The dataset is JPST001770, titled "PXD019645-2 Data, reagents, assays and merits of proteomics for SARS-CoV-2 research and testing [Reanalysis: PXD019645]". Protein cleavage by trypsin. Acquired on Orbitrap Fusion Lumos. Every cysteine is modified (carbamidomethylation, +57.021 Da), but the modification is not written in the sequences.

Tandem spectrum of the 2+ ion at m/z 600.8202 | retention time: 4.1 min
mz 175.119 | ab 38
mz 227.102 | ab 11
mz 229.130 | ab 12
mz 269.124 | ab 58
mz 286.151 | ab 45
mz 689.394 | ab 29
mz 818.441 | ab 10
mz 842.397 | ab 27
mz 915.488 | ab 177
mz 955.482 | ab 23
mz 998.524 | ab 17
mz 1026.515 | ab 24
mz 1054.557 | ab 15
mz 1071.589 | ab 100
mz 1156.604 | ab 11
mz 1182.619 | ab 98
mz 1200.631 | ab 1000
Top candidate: ERPETSAALAR, probability 0.99
Theoretical neutral mass: 1199.6258 Da
Mass error: -0.0 ppm
Explained intensity: 93%
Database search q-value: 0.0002
Order not shown by the fragments: T5-A8
Matched peaks: 175.119 y1+, 689.394 y7+, 818.441 y8+, 915.488 y9+, 1071.589 y10+, 286.151 b2+, 842.397 b8+, 955.482 b9+, 1026.515 b10+, 229.130 y2-NH3+, 1054.557 y10-NH3+, 269.124 b2-NH3+, 998.524 a10+, 1200.631 precursor+